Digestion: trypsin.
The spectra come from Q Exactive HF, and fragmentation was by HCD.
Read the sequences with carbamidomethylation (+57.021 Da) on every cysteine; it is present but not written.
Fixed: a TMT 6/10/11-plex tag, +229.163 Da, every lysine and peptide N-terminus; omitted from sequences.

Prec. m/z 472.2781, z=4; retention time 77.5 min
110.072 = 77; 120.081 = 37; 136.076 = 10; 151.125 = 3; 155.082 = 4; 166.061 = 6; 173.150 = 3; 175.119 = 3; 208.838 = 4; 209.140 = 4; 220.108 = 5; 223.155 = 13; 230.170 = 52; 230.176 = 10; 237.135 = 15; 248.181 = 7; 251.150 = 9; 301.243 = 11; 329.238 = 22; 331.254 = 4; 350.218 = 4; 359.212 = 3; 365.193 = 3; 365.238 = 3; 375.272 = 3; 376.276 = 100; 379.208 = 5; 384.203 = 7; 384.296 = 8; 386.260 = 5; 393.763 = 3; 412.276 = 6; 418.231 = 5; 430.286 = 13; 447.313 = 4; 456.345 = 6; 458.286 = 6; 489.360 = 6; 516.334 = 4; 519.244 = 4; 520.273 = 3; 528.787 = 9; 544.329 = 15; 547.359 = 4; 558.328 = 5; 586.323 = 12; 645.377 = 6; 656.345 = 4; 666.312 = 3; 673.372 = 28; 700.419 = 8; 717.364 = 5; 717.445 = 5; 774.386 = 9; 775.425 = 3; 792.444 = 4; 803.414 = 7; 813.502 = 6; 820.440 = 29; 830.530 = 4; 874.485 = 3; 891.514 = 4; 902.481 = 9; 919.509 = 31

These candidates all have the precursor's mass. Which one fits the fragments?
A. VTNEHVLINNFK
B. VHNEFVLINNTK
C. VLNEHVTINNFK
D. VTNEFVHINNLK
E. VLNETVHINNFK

D (VTNEFVHINNLK). Matching b and y ions: 5 for A, 2 for B, 2 for C, 11 for D and 2 for E.

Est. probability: 99%
Peak assignments: y1 (376.276), y2 (489.360), y4 (717.445), y5 (830.530), b1 (329.238), b2 (430.286), b3 (544.329), b4 (673.372), b5 (820.440), b6 (919.509), b7(2+) (528.787), y4-NH3 (700.419), y5-NH3 (813.502), b2-H2O (412.276), b4-NH3 (656.345), b5-NH3 (803.414), b6-NH3 (902.481), b7-NH3(2+) (520.273), a1 (301.243), a3 (516.334), a4 (645.377), a5 (792.444), a6 (891.514), internal VH-CO (209.140), internal HI-CO (223.155), internal VH (237.135), internal HI (251.150), internal VHI (350.218), internal HIN (365.193), internal FVH (384.203), immonium H (110.072), immonium F (120.081), whole tag (230.170)